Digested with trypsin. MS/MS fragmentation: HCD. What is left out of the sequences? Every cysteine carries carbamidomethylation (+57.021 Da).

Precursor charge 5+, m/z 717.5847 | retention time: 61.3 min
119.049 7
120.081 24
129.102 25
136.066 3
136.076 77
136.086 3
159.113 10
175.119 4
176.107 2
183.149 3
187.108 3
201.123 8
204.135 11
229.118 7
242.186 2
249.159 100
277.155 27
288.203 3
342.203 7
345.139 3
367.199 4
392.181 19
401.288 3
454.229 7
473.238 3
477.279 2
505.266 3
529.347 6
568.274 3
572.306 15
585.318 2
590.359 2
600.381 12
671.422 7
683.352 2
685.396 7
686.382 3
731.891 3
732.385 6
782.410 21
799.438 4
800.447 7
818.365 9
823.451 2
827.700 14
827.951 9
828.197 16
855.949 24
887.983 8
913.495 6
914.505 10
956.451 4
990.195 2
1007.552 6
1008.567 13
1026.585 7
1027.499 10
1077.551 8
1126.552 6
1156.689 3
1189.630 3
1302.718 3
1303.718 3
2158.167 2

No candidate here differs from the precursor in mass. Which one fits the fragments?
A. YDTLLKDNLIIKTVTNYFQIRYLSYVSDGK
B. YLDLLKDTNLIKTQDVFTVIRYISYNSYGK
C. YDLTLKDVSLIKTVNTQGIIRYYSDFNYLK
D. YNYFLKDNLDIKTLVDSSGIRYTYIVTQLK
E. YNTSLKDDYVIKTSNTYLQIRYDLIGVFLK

Chosen: B (YLDLLKDTNLIKTQDVFTVIRYISYNSYGK). Matched b and y ions: 5 for A, 15 for B, 2 for C, 1 for D and 1 for E.

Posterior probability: 99%
Peak identities:
204.135,y(2)+ +GK
367.199,y(3)+ +Y
454.229,y(4)+ +S
568.274,y(5)+ +N
818.365,y(7)+ +SY
731.891,y(12)++
782.410,y(13)++ +T
855.949,y(14)++ +F
1077.551,y(18)++
277.155,b(2)+ +YL
392.181,b(3)+ +D
505.266,b(4)+ +L
1189.630,b(10)+
1302.718,b(11)+ +I
887.983,b(15)++
129.102,y(1)-H2O+
187.108,y(2)-NH3+
249.159,a(2)+
201.123,internal-TV
229.118,internal-LD
242.186,internal-LK
342.203,internal-LDL
345.139,internal-TQD
473.238,internal-KTQD
120.081,imm. F
136.076,imm. Y
1303.718,b(11)+ M+1